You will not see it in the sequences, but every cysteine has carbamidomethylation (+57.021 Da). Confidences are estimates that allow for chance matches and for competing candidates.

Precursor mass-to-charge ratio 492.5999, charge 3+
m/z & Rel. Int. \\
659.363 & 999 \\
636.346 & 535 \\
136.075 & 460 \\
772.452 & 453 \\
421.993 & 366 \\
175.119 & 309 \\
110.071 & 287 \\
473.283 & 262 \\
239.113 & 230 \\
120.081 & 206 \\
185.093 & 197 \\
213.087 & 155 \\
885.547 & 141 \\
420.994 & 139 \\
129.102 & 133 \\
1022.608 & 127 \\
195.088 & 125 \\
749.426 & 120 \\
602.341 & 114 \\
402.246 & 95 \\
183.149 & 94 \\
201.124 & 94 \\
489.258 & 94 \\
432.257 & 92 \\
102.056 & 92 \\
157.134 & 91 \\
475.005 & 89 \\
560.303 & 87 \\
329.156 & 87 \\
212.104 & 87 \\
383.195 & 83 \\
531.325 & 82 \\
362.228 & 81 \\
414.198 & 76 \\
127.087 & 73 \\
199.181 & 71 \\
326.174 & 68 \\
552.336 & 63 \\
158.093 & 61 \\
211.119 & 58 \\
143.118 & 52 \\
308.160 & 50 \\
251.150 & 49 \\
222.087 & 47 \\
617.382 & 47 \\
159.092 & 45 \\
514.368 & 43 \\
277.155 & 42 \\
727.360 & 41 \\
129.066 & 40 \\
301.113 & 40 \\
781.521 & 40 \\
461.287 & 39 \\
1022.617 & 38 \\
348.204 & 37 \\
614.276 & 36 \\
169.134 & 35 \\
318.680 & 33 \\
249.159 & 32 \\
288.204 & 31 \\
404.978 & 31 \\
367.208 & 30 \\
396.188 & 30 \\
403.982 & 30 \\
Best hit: IDGQIEALYAQVR (99%)
Chemical formula: C65H106N18O21
Theoretical neutral mass: 1474.7780 Da
Error: -0.1 ppm
Cleavages seen: 6 of 12
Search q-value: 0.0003
Neutral mass: 1474.778 Da
Fragment assignments:
102.056  imm(E)
136.075  imm(Y)
158.093  y1-NH3
175.119  y1
201.124  a2
301.113  internal-DGQ
318.680  y5^2
396.188  b4-H2O
402.246  y3
414.198  b4
473.283  y4
636.346  y5
727.360  b7
749.426  y6

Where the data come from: The sample material stems from Pseudomonas aeruginosa BWHPSA046. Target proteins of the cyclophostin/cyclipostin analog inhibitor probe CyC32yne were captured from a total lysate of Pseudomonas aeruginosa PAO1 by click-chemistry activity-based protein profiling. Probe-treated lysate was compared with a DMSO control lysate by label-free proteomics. Conditions of this sample: strain: PAO1; material: total cell lysate; extract: streptavidin enrichment of desthiobiotin-clicked proteins. Digestion was done with trypsin. Spectra from Q Exactive Plus. Peaks come from MaxQuant's processed lists, in which most multiply charged fragments are given as 1+.